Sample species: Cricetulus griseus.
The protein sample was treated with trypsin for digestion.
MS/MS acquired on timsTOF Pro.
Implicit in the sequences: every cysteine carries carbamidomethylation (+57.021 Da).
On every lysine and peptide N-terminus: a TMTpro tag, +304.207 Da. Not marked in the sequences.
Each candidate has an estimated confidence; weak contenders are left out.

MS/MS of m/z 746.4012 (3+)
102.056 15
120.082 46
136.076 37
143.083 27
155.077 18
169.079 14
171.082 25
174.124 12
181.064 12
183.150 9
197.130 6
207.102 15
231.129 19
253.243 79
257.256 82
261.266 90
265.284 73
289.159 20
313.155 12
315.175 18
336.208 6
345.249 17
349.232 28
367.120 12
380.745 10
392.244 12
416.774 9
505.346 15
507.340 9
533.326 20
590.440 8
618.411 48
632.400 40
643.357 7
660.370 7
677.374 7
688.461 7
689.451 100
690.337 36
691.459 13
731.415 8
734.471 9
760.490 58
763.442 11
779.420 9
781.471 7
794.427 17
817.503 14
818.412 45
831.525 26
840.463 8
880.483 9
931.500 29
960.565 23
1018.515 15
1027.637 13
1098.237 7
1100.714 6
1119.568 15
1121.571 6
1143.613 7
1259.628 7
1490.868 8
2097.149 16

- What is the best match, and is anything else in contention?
  SLLAAAESATSLQGSELER 99%

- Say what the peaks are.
  690.337 (y6); 818.412 (y7); 931.500 (y8); 1018.515 (y9); 1119.568 (y10); 392.244 (b1); 618.411 (b3); 689.451 (b4); 760.490 (b5); 831.525 (b6); 960.565 (b7); 1259.628 (y12-H2O); 102.056 (immonium E)

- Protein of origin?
  Proton myo-inositol cotransporter (LOC100750437, A0A061IIP9), residues 38 to 56.

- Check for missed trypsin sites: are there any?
  No, none.

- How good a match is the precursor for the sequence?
  The deviation from the calculated m/z of 746.4030 is -2.4 ppm.

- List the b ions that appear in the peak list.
  b1, b3, b4, b5, b6 and b7.